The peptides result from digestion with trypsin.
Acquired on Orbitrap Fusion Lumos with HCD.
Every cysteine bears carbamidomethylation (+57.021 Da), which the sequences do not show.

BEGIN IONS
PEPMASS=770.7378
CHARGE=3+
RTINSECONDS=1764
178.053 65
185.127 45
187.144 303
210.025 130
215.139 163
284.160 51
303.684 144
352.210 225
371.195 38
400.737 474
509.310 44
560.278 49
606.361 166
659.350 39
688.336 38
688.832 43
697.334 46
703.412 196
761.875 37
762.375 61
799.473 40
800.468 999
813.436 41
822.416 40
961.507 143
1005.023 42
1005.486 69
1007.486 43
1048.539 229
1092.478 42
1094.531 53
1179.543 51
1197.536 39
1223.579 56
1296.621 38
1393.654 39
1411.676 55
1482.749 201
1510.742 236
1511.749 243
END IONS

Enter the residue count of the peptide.
The peptide has 23 residues.

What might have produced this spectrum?
TLSSPSNR[Label:13C(6)15N(4)]PSGETSVPPPPAVGR[Label:13C(6)15N(4)]
Reliability: 0.99
Not ruled out: n/a

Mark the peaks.
y1 185.13
a2 187.14
b2 215.14
b3-H2O 284.16
y6²⁺ 303.68
y7²⁺ 352.21
b4-H2O 371.20
y8²⁺ 400.74
y5 509.31
y6 606.36
b14-H2O²⁺ 697.33
y7 703.41
y8 800.47
y19²⁺ 961.51
y20²⁺ 1005.02
y21²⁺ 1048.54
b12 1223.58
b14-H2O 1393.65
b14 1411.68
a15 1482.75
b15 1510.74
b15+i 1511.75

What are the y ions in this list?
y1, y5, y6, y7, y8, y19, y20 and y21.

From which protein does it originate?
Ataxin-2-like protein (ATXN2L, Q8WWM7), residues 421 to 443.